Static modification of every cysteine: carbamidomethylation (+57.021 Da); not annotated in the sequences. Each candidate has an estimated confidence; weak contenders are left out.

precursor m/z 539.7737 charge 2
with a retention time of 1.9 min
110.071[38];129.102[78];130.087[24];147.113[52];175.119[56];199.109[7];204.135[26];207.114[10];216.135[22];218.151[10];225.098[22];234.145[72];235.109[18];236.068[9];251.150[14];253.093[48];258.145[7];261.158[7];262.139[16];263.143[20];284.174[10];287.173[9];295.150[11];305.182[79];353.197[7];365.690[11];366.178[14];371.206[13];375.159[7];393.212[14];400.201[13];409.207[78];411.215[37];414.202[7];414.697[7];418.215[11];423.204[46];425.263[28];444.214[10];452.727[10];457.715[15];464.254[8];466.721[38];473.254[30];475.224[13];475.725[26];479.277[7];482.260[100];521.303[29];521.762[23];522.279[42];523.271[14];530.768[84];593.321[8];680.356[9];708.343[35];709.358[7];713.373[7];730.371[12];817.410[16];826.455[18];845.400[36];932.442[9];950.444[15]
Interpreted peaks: 110.071 (immonium H); 129.102 (y1-H2O); 130.087 (y1-NH3); 147.113 (y1); 216.135 (y2-H2O); 225.098 (a2); 234.145 (y2); 251.150 (int HL); 253.093 (b2); 353.197 (y3-H2O); 366.178 (b3); 371.206 (y3); 414.202 (b7-H2O++); 423.204 (b7++); 457.715 (b8-H2O++); 466.721 (b8++); 473.254 (y8-H2O++); 482.260 (y8++); 522.279 (b4); 530.768 (p-H2O++); 708.343 (b6); 713.373 (y6); 817.410 (a7); 826.455 (y7); 845.400 (b7); 932.442 (b8)
Best match: DHLRGEHSK
Confidence: firm, 99%
Modifications: none | Theoretical neutral mass: 1077.5316 Da | Matched intensity: 56% | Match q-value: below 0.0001 | Observed mass: 1077.533 Da | Order taken from the database: G5-E6

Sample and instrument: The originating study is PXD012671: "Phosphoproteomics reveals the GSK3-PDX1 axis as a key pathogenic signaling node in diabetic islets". The study's record names Homo sapiens and Mus musculus. SDC lysis, single-step reduction/alkylation, tryptic digestion (iST); phosphopeptides enriched with TiO2 (EasyPhos); single-run LC-MS/MS without prefractionation on Q Exactive. Sample conditions: material: pancreatic islets. Proteins were digested with trypsin. The instrument in this experiment was Q Exactive; ions were fragmented by HCD.